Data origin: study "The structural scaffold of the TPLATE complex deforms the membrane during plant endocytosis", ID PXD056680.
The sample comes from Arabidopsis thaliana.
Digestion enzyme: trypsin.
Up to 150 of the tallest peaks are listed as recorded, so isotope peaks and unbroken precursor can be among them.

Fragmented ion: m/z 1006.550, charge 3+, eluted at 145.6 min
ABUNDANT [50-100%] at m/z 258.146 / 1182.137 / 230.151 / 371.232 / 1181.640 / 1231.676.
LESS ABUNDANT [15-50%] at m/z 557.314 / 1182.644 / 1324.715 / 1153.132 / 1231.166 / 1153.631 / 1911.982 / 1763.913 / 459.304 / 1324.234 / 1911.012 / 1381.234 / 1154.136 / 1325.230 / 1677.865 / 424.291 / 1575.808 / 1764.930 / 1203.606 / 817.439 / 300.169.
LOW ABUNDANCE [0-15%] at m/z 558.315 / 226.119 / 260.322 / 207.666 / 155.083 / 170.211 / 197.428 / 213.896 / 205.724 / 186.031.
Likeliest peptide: [+57.0215]-SLLWVGPALLFSTTTAVC[+57.0215]LLGWDGKVR
Reliability: outside chance
Alternative assignments: nothing close
Assignments: b(2) at 258.146 | y(22)++ M+1 at 1182.137 | a(2) at 230.151 | b(3) at 371.232 | y(22)++ at 1181.640 | y(23)++ M+1 at 1231.676 | b(4) at 557.314 | y(22)++ M+2 at 1182.644 | y(21)++ at 1153.132 | y(23)++ at 1231.166 | y(21)++ M+1 at 1153.631 | y(16) at 1763.913 | y(4) at 459.304 | y(24)++ at 1324.234 | y(17) at 1911.012 | y(21)++ M+2 at 1154.136 | y(14) at 1575.808 | y(16) M+1 at 1764.930 | y(7) at 817.439 | b(4) M+1 at 558.315 | internal GPA at 226.119 | internal GP at 155.083